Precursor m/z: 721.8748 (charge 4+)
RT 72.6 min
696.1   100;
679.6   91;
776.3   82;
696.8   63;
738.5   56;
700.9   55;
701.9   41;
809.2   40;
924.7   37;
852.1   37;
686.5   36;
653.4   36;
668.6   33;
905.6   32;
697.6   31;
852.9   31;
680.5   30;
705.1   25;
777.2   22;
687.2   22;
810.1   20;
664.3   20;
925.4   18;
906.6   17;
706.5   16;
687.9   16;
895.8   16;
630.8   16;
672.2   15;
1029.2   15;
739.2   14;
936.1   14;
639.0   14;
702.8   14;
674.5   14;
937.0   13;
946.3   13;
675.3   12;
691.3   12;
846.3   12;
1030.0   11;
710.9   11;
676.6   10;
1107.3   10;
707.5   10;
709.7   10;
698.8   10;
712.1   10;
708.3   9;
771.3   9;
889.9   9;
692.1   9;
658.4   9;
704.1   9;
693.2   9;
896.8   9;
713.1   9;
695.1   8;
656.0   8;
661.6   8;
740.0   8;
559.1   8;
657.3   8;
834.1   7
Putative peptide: LGC[Carbamidomethyl]EVLGVSVDSQFTH[Carbamidomethyl]LAWINTPRK
Certainty: very low, 30%
Lower-ranked matches: LGC[Carbamidomethyl]EVLGVSVD[Carbamidomethyl]SQFTHLAWINTPRK (very low, 5%)
The site of the modification is ambiguous.
Fragment assignments (first sequence):
696.1   100 <n/a>;
679.6   91 <n/a>;
776.3   82 <y20^3+>;
696.8   63 <n/a>;
738.5   56 <y19^3+>;
700.9   55 <n/a>;
701.9   41 <n/a>;
809.2   40 <y21^3+>;
924.7   37 <y24^3+>;
852.1   37 <y22^3+>;
686.5   36 <y17^3+>;
653.4   36 <n/a>;
668.6   33 <n/a>;
905.6   32 <y23^3+>;
697.6   31 <n/a>;
852.9   31 <n/a>;
680.5   30 <n/a>;
705.1   25 <n/a>;
777.2   22 <n/a>;
687.2   22 <n/a>;
810.1   20 <n/a>;
664.3   20 <n/a>;
925.4   18 <n/a>;
906.6   17 <n/a>;
706.5   16 <n/a>;
687.9   16 <n/a>;
895.8   16 <n/a>;
630.8   16 <n/a>;
672.2   15 <b6>;
1029.2   15 <y17^2+>;
739.2   14 <n/a>;
936.1   14 <y15^2+>;
639.0   14 <n/a>;
702.8   14 <n/a>;
674.5   14 <n/a>;
937.0   13 <n/a>;
946.3   13 <n/a>;
675.3   12 <n/a>;
691.3   12 <n/a>;
846.3   12 <n/a>;
1030.0   11 <n/a>;
710.9   11 <n/a>;
676.6   10 <n/a>;
1107.3   10 <y19^2+>;
707.5   10 <n/a>;
709.7   10 <n/a>;
698.8   10 <n/a>;
712.1   10 <n/a>;
708.3   9 <n/a>;
771.3   9 <n/a>;
889.9   9 <n/a>;
692.1   9 <n/a>;
658.4   9 <n/a>;
704.1   9 <n/a>;
693.2   9 <n/a>;
896.8   9 <n/a>;
713.1   9 <n/a>;
695.1   8 <n/a>;
656.0   8 <n/a>;
661.6   8 <n/a>;
740.0   8 <n/a>;
559.1   8 <b5>;
657.3   8 <n/a>;
834.1   7 <n/a>

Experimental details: The digest was prepared with trypsin. Which fragmentation method? CID. Low-resolution MS/MS; allow 0.5 m/z on fragment masses.